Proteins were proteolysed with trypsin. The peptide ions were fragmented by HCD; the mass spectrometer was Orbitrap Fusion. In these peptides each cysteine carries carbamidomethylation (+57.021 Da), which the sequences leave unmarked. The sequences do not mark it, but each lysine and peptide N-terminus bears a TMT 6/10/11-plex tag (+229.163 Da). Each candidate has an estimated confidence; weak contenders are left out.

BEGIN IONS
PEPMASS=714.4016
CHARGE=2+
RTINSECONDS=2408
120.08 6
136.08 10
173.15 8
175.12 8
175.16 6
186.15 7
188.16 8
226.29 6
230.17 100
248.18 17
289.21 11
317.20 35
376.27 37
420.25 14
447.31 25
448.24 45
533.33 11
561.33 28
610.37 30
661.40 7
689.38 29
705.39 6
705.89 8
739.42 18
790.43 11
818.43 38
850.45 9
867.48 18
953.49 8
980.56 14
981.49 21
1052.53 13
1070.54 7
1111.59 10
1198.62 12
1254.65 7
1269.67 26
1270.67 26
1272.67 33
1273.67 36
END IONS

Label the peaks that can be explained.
{"y1 +K": 376.27, "y2 +A": 447.31, "y3 +Y": 610.37, "y4 +E": 739.42, "y5 +Q": 867.48, "y6 +L": 980.56, "y7 +M": 1111.59, "b1 +S": 317.20, "b2 +M": 448.24, "b3 +L": 561.33, "b4 +Q": 689.38, "b5 +E": 818.43, "b6 +Y": 981.49, "b7 +A": 1052.53, "y5-NH3": 850.45, "a1": 289.21, "a2": 420.25, "a3": 533.33, "a5": 790.43, "a6": 953.49, "precursor-NH3²⁺": 705.89, "imm Y": 136.08, "whole tag": 230.17}

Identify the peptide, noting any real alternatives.
- SMLQEYAK (99%)

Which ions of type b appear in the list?
b1, b2, b3, b4, b5, b6 and b7.

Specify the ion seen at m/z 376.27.
The peak at m/z 376.27 comes from y1, that is, the last residue (K), charge 1+.